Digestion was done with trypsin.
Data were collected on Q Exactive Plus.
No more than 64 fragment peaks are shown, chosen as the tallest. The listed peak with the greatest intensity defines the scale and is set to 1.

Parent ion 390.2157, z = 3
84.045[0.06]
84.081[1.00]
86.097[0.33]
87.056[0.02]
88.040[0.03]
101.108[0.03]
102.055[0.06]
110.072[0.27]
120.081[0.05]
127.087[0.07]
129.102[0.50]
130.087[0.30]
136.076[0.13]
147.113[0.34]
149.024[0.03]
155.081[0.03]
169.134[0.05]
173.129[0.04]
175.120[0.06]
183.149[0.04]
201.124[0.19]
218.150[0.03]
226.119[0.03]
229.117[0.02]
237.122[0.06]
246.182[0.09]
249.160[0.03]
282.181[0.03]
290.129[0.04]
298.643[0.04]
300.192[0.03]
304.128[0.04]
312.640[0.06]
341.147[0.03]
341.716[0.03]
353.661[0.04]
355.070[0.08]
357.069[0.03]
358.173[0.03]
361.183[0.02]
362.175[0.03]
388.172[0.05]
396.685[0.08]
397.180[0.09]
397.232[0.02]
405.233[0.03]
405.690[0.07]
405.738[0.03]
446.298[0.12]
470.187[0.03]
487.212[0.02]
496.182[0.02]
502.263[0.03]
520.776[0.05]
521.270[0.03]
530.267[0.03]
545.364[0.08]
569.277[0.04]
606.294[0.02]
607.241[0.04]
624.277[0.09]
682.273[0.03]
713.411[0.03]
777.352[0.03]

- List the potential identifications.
  1) KNDEHVSLVK (almost certain, 99%)

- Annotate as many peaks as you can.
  [(84.045, "immonium E-H2O"), (84.081, "immonium K-NH3"), (86.097, "immonium L/I"), (87.056, "immonium N"), (88.040, "immonium D"), (101.108, "a1"), (102.055, "immonium E"), (110.072, "immonium H"), (129.102, "y1-H2O"), (130.087, "y1-NH3"), (147.113, "y1"), (173.129, "int SL-CO"), (201.124, "int SL"), (226.119, "b2-NH3"), (246.182, "y2"), (282.181, "int VSL-H2O"), (300.192, "int VSL"), (304.128, "b5-NH3^2"), (312.640, "b5^2"), (341.147, "b3-NH3"), (341.716, "y6^2"), (353.661, "b6-NH3^2"), (358.173, "b3"), (362.175, "b6^2"), (396.685, "b7-H2O^2"), (397.180, "b7-NH3^2"), (397.232, "y7-H2O^2"), (405.690, "b7^2"), (446.298, "y4"), (470.187, "b4-NH3"), (487.212, "b4"), (496.182, "int NDEH"), (520.776, "y9^2"), (545.364, "y5"), (607.241, "b5-NH3"), (624.277, "b5")]

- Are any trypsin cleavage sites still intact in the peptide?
  1: after K1.

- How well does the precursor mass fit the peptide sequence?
  The calculated m/z equals 390.2155; accordingly, the error equals +0.4 ppm.

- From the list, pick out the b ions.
  b3, b4, b5, b6 and b7.